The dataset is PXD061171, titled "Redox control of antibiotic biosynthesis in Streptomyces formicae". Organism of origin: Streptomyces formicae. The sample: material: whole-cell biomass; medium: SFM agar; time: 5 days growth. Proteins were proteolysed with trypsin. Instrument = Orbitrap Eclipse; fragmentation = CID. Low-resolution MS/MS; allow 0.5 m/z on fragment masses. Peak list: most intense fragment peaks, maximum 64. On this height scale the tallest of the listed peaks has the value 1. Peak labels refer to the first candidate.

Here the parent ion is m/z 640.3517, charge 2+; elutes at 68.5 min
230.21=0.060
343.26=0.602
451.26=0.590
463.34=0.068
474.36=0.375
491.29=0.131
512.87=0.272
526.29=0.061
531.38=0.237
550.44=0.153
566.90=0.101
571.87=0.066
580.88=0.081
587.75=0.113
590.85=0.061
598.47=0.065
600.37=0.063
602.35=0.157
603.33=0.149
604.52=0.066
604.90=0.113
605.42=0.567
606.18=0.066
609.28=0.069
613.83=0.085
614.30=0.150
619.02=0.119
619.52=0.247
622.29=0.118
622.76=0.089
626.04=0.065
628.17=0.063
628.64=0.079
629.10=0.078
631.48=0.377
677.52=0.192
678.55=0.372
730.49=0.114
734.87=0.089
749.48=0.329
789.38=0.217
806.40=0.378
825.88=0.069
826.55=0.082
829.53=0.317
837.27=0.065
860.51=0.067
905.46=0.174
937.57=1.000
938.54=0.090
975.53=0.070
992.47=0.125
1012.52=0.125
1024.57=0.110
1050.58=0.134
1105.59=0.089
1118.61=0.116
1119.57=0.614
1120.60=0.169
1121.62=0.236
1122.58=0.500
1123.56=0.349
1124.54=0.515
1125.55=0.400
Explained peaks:
- a(1), 463.34
- y(4), 474.36
- b(1), 491.29
- y(5), 603.33
- y(5) isotope, 604.52
- parent-H2O++, 631.48
- y(7), 789.38
- b(4), 806.40
- b(5), 905.46
- b(6), 992.47
- b(7), 1105.59
Putative peptide: [TMTpro]-WGEEVSLR
Estimated probability: 90%
Elemental formula: C51[13C]7H91N13[15N]2O17; Calculated monoisotopic mass: 1278.6893 Da; Error: -0.3 ppm; Matched intensity: 17%; Species: Streptomyces formicae; Order taken from the database: G2-E3